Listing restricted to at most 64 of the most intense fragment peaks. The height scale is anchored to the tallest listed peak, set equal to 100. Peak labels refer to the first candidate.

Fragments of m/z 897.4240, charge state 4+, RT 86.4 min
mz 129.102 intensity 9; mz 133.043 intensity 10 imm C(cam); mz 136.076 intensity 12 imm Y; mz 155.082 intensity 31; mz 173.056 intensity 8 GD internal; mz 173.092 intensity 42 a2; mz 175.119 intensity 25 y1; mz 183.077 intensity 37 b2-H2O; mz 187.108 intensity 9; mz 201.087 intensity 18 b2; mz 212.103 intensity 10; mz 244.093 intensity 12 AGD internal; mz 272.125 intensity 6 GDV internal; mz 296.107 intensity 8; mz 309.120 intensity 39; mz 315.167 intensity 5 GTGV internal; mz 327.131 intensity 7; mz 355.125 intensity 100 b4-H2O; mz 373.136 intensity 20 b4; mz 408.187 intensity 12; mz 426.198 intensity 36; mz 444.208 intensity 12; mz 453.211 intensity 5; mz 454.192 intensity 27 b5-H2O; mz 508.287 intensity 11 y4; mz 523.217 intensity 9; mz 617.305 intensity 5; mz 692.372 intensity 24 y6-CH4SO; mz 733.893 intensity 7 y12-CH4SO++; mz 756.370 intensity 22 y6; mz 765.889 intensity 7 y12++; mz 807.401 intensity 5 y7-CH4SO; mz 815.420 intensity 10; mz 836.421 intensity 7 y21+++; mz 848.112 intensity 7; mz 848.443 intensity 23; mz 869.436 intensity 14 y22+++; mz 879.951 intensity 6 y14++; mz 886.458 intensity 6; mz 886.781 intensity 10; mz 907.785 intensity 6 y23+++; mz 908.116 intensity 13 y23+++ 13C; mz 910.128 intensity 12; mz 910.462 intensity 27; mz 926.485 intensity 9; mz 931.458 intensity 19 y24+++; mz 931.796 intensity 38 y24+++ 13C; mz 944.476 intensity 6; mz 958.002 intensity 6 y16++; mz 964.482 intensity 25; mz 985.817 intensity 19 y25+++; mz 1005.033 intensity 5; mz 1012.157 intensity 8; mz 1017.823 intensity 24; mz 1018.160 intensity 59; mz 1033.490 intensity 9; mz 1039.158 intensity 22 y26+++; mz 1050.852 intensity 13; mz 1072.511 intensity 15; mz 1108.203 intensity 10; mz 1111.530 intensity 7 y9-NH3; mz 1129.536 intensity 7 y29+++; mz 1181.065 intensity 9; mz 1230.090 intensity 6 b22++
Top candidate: EAGDVC(cam)YADVYRDGTGVVEFVRKEDM(ox)TYAVR
Assignment confidence: 99%
Mods: carbamidomethylation on C6 and oxidation on M26
Elemental formula: C154H236N42O53S2
Monoisotopic mass: 3585.6504 Da
Protein's organism: Homo sapiens
Precursor neutral mass: 3585.667 Da

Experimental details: Origin (species): Homo sapiens. Sample conditions: clinical group: histologically normal; time: fetal; material: liver; extract: basic reversed-phase peptide fractionation; method: basic reversed-phase fractionation, LTQ Orbitrap Elite; fraction: 07. The sample was digested using trypsin. Ion dissociation was performed by HCD.